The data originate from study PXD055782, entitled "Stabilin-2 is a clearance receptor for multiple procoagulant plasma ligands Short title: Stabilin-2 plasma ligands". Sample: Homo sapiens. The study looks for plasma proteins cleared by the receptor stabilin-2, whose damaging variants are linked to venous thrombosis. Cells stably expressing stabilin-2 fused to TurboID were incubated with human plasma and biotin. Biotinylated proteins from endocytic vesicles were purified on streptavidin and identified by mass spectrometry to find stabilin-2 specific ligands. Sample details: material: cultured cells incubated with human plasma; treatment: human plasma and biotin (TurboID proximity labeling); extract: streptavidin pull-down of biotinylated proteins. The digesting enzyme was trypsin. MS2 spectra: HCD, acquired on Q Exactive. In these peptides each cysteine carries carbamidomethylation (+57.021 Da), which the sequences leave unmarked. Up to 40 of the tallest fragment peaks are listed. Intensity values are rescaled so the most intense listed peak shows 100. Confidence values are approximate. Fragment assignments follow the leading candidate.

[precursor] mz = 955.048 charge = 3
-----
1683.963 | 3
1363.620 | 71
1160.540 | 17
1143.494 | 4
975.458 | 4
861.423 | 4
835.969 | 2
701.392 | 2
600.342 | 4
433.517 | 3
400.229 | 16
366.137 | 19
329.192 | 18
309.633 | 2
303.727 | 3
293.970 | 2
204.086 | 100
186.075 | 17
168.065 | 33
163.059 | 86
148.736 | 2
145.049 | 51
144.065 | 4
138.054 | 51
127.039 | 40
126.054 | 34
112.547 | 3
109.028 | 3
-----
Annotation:
HexNAc oxonium 204.086
Y1 1363.620
HexNAc fragment oxonium 138.054
HexNAc-2H2O oxonium 168.065
HexHexNAc oxonium 366.137
y(3) 329.192
Y0 1160.540
HexNAc-H2O oxonium 186.075
y(4) 400.229
y(6) 600.342
y(9) 975.458
HexNAc fragment oxonium 144.065
y(8) 861.423
y(7) 701.392
Proposed peptide: NAN(HexNAc2Hex8)CTTVAPGR
Confidence: 90%
PTMs: an N-glycan of composition HexNAc2Hex8 on N3
From protein: Stabilin-2 (STAB2, Q8WWQ8)
Observed mass: 2862.122 Da
Order not fixed by the main ion series: N1-A2, T6-V7, P9-R11